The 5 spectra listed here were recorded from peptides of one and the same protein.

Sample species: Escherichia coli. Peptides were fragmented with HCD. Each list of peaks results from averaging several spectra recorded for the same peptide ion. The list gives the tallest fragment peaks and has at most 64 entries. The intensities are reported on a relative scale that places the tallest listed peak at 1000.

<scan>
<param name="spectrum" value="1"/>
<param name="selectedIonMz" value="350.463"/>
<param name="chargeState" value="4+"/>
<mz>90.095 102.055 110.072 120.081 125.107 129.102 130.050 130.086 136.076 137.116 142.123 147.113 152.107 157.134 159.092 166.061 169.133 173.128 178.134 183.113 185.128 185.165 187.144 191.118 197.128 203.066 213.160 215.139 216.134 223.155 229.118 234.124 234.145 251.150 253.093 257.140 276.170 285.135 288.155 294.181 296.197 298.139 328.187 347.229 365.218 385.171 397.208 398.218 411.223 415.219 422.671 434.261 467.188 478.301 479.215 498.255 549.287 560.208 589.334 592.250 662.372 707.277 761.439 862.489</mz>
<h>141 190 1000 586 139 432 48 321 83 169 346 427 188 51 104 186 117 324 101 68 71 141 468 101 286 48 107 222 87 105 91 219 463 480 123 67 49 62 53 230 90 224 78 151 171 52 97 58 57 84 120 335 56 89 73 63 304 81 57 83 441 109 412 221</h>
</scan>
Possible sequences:
  VSTK(+8.01)LTVLDSLSK [0.99]
Ions assigned: 147.113 y1+, 234.145 y2+, 347.229 y3+, 434.261 y4+, 549.287 y5+, 662.372 y6+, 761.439 y7+, 862.489 y8+, 288.155 b3+, 129.102 y1-H2O+, 130.086 y1-NH3+, 216.134 y2-H2O+, 328.187 int. VLD, 415.219 int. VLDS

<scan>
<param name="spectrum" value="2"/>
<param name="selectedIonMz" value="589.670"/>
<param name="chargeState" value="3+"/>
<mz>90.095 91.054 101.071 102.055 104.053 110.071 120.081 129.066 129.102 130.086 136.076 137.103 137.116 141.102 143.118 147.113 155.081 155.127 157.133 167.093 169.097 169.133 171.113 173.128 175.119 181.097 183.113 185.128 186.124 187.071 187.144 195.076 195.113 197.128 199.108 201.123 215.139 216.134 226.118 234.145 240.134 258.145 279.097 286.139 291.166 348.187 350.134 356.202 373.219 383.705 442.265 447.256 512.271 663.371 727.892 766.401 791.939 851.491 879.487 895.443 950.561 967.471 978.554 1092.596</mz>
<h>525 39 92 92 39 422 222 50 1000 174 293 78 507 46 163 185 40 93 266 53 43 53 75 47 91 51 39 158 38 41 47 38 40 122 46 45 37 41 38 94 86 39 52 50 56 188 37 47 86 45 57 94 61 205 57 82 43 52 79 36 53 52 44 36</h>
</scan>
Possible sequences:
  ALKEPARPM(+43.01)VAIVGGSK [0.99]
Ions assigned: 147.113 y1+, 234.145 y2+, 291.166 y3+, 348.187 y4+, 447.256 y5+, 663.371 y13++, 727.892 y14++, 791.939 y15++, 185.128 b2+, 442.265 b4+, 129.102 y1-H2O+, 130.086 y1-NH3+, 216.134 y2-H2O+, 157.133 a2+, 102.055 E immonium, 104.053 M immonium

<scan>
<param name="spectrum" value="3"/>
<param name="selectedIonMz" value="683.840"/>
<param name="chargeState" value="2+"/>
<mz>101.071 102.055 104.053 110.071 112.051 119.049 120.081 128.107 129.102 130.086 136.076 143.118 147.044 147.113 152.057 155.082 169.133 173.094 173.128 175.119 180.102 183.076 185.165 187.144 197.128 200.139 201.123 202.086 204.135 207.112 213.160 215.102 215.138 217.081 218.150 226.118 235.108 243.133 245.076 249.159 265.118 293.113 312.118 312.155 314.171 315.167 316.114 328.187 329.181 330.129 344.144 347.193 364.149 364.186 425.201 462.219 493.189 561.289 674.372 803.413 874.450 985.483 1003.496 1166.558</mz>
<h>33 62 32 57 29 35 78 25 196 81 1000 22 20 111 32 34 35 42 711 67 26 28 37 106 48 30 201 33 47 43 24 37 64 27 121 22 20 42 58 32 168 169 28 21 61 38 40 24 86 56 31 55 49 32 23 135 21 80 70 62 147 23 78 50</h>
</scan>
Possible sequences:
  SLYEAD(+14.02)LVDEAK [0.99]
Ions assigned: 147.113 y1+, 218.150 y2+, 347.193 y3+, 462.219 y4+, 561.289 y5+, 674.372 y6+, 803.413 y7+, 874.450 y8+, 1003.496 y9+, 1166.558 y10+, 201.123 b2+, 364.186 b3+, 129.102 y1-H2O+, 130.086 y1-NH3+, 200.139 y2-H2O+, 329.181 y3-H2O+, 985.483 y9-H2O+, 173.128 a2+, 185.165 int. LV-CO, 213.160 int. LV, 215.102 int. VD, 215.138 int. D(+14.02)L-CO, 217.081 int. DE-CO, 243.133 int. D(+14.02)L, 245.076 int. DE, 265.118 int. YE-CO, 293.113 int. YE, 312.118 int. EAD(+14.02)-H2O, 314.171 int. AD(+14.02)L, 316.114 int. DEA, 328.187 int. LVD, 330.129 int. EAD(+14.02), 344.144 int. VDE, 364.149 int. YEA, 493.189 int. YEAD(+14.02), 102.055 E immonium, 136.076 Y immonium

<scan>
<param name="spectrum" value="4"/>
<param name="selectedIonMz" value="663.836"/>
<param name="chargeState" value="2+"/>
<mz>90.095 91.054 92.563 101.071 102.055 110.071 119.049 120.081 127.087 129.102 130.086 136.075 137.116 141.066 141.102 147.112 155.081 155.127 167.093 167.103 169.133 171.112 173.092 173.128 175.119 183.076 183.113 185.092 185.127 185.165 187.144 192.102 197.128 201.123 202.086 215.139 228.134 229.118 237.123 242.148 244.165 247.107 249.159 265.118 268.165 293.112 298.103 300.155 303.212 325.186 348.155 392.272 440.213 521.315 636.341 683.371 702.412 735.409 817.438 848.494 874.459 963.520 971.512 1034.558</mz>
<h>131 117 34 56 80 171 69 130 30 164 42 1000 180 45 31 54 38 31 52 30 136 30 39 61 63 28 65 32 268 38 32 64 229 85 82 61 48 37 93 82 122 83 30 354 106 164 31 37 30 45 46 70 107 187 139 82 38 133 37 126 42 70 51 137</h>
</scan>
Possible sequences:
  YEADLVDEAK(+8.01)R(+10.01) [0.99]
Ions assigned: 185.127 y1+, 392.272 y3+, 521.315 y4+, 636.341 y5+, 735.409 y6+, 848.494 y7+, 963.520 y8+, 1034.558 y9+, 293.112 b2+, 265.118 a2+, 201.123 int. DL-CO, 229.118 int. DL, 300.155 int. ADL, 102.055 E immonium, 136.075 Y immonium

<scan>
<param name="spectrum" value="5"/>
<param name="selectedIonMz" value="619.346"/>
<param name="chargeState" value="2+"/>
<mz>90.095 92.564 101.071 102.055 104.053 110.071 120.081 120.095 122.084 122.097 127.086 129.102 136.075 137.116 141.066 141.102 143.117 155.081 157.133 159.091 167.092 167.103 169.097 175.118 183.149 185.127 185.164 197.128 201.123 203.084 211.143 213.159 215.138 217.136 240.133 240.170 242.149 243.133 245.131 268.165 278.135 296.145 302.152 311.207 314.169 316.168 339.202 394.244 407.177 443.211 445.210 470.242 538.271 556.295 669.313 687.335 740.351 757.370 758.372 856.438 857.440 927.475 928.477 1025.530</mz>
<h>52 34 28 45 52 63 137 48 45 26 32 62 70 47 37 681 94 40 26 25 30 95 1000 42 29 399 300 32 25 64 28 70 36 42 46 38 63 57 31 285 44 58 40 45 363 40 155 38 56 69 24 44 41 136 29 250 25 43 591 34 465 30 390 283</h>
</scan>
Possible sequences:
  VLPAVAMLEER(+10.01) [0.99]
Ions assigned: 185.127 y1+, 314.169 y2+, 443.211 y3+, 556.295 y4+, 687.335 y5+, 758.372 y6+, 857.440 y7+, 928.477 y8+, 1025.530 y9+, 213.159 b2+, 185.164 a2+, 141.102 int. PA-CO, 169.097 int. PA, 183.149 int. LP-CO, 203.084 int. AM, 211.143 int. LP, 215.138 int. LE-CO, 217.136 int. ML-CO, 242.149 int. AVA, 243.133 int. LE, 245.131 int. ML, 268.165 int. PAV, 302.152 int. VAM, 316.168 int. AML, 339.202 int. PAVA, 445.210 int. AMLE, 470.242 int. PAVAM, 102.055 E immonium, 104.053 M immonium

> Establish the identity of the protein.
Phosphoglycerate kinase (pgk, P0A799).

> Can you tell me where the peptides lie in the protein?
ALKEPARPMVAIVGGSK (177-193), VSTKLTVLDSLSK (194-206), SLYEADLVDEAK (232-243), YEADLVDEAKR (234-244), VLPAVAMLEER (374-384).

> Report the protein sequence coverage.
14%, that is 54 of 387 residues.